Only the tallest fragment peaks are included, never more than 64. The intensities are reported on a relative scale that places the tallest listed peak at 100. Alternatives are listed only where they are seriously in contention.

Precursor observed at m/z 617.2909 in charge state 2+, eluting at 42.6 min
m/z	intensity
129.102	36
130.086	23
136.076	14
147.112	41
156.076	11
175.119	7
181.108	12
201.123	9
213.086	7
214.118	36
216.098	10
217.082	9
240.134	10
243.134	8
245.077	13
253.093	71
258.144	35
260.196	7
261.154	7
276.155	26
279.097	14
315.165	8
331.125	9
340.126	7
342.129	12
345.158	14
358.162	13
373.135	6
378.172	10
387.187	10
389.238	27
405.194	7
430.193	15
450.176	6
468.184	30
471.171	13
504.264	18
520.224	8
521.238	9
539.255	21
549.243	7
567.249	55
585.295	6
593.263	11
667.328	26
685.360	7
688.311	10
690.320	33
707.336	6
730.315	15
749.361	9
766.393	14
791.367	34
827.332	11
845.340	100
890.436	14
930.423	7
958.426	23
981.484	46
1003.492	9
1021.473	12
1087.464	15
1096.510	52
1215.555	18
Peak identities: y1-H2O at 129.102; y1-NH3 at 130.086; imm Y at 136.076; y1 at 147.112; int SQ at 216.098; int LE at 243.134; b2 at 253.093; y2-H2O at 258.144; y2 at 276.155; int YD at 279.097; int SQV at 315.165; int DSQ at 331.125; b3 at 340.126; int DLE at 358.162; y3 at 389.238; int DSQV at 430.193; b4-H2O at 450.176; b4 at 468.184; y4 at 504.264; a5 at 539.255; b5-H2O at 549.243; b5 at 567.249; y5 at 667.328; b6 at 730.315; y6-NH3 at 749.361; y6 at 766.393; b7-H2O at 827.332; b7 at 845.340; a8 at 930.423; b8 at 958.426; y8 at 981.484; b9 at 1087.464; y9 at 1096.510
Leading candidate: HDSQVYDLEK
Estimated probability: 0.99
Modified residues: none
Calculated monoisotopic mass: 1232.5673 Da
Share of listed intensity explained: 68%
Backbone bonds with an ion: 9 of 9
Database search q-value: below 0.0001

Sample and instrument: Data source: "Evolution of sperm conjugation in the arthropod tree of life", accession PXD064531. Recorded for this sample: organism: Cuerna striata; material: spermatostyles (pooled from several males); extract: SDS-PAGE gel slice, in-gel tryptic digest; fraction: gel slice 2. Proteolysis was carried out with trypsin. Instrument for these spectra: Orbitrap Fusion Lumos.